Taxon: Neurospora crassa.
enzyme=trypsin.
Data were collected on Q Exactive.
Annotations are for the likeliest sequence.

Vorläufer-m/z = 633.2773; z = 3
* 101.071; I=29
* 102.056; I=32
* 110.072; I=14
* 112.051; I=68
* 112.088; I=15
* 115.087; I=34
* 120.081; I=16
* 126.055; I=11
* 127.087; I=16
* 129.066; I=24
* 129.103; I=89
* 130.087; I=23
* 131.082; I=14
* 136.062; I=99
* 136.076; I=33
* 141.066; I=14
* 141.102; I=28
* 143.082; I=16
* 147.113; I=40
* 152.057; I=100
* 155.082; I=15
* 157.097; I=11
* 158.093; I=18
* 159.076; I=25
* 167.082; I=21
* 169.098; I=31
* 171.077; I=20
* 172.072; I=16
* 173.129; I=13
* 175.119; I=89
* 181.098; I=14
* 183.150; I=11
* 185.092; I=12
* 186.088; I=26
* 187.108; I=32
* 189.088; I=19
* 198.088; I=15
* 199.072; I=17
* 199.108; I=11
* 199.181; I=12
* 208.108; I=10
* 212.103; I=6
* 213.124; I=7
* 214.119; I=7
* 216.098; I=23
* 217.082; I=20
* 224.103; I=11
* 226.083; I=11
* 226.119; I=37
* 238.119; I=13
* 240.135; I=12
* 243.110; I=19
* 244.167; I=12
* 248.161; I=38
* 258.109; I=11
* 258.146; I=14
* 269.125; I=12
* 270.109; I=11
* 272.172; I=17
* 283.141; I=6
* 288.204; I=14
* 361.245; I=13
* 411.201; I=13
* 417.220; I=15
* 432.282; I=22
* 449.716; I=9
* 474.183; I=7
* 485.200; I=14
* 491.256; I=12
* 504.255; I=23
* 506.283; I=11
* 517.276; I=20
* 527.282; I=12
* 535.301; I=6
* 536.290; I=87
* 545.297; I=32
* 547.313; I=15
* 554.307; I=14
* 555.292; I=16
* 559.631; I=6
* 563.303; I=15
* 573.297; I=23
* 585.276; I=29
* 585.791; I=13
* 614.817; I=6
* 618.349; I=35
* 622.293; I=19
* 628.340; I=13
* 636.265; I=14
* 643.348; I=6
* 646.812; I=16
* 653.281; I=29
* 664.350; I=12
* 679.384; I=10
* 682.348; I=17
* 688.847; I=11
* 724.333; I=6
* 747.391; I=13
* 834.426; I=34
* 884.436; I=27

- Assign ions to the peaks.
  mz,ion
147.11,y1 +K
248.16,y2 +T
361.25,y3 +L
432.28,y4 +A
547.31,y5 +D
618.35,y6 +A
747.39,y7 +E
834.43,y8 +S
216.10,b2 +TN
129.10,y1-H2O
130.09,y1-NH3
198.09,b2-H2O
199.07,b2-NH3
485.20,b5-H3PO4
724.33,b8-H3PO4
102.06,immonium E

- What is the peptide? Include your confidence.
  TNGET[Phospho]PAANGASEADALTK (confidence 0.98)

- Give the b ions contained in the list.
  b2.

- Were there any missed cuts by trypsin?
  None present.

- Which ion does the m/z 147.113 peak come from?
  The peak at m/z 147.113 is assigned to y1, which represents the last residue (K), charge 1+.